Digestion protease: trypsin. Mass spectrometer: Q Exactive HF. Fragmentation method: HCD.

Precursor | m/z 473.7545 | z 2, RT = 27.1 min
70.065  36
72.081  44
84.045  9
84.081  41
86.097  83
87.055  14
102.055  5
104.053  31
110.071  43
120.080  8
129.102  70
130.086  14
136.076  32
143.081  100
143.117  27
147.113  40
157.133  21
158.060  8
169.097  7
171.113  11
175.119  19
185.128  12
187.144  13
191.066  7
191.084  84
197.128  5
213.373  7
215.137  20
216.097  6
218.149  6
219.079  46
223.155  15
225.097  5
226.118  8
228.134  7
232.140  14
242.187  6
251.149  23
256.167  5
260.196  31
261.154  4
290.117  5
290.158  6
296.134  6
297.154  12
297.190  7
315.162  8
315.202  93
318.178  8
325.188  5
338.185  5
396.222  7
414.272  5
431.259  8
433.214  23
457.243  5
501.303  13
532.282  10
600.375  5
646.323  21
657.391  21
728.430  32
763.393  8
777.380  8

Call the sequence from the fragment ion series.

Precursor: m/z 473.7545; charge: 2+; neutral mass: 945.494 Da.

For the y series, read from the C-terminus and start from water plus a proton (19.018):
y1 147.113: +128.095 = K
y2 218.149: +71.036 = A
y3 315.202: +97.053 = P
y4 414.272: +99.070 = V
y5 501.303: +87.031 = S
y6 600.375: +99.072 = V
y7 657.391: +57.016 = G
y8 728.430: +71.039 = A
Step from the last y ion to MH+: 218.07 = perhaps A + M(+15.99), or M + S (order unknown)

The b series goes from the N-terminus, and its starting value is a proton (1.007):
b2 219.079: +218.072 = perhaps A + M(+15.99), or M + S (order unknown)
b3 290.117: +71.038 = A

From these steps alone: [gap 218.072]AGVSVPAK.

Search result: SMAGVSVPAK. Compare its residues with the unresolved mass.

SM weighs 218.073, for the gap of 218.072.
The whole peptide comes to 945.495 Da, against 945.494 measured.

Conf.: almost certain, 99%
What each peak is:
147.113: y1
218.149: y2
315.202: y3
414.272: y4
501.303: y5
600.375: y6
657.391: y7
728.430: y8
219.079: b2
290.117: b3
129.102: y1-H2O
130.086: y1-NH3
297.190: y3-H2O
191.084: a2
228.134: AGV internal
70.065: immonium P
72.081: immonium V
84.081: immonium K-NH3
104.053: immonium M